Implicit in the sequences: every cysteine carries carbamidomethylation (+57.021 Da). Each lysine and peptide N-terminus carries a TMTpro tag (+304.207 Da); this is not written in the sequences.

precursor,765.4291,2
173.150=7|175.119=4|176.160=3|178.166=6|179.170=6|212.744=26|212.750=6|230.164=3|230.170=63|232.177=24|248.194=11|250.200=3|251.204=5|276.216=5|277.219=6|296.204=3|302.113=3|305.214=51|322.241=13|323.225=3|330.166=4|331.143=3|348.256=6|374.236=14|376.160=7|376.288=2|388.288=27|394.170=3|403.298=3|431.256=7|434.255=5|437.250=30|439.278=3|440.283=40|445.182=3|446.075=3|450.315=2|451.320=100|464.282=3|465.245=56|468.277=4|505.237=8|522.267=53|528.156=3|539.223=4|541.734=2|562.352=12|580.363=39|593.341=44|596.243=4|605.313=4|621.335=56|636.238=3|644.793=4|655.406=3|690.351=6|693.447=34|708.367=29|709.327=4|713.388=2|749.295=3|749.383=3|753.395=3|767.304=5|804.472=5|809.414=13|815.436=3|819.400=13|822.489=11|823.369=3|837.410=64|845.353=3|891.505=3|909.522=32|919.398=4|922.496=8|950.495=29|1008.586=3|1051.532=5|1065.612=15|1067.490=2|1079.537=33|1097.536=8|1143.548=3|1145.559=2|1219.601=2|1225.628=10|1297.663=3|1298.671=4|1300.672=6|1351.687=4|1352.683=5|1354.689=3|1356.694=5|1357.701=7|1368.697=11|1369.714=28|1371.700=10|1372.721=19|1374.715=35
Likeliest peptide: CGVSELEK [0.99]
Mass error: +1.3 ppm; Matched intensity: 56%; Measured neutral mass: 1528.844 Da; Order not fixed by the main ion series: none
Fragment annotation: intact tag 305.214; SEL internal 330.166; a1 437.250; y1 451.320; b1 465.245; b2 522.267; y2-H2O 562.352; y2 580.363; a3 593.341; b3 621.335; b4-H2O 690.351; y3 693.447; b4 708.367; y4-H2O 804.472; a5 809.414; b5-H2O 819.400; y4 822.489; b5 837.410; y5-H2O 891.505; y5 909.522; a6 922.496; b6 950.495; y6 1008.586; y7 1065.612; b7 1079.537

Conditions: The biological material was derived from Rattus norvegicus. Experimental condition: material: whole brain. Proteins were cut into peptides with trypsin. Data were collected with HCD fragmentation on Orbitrap Fusion.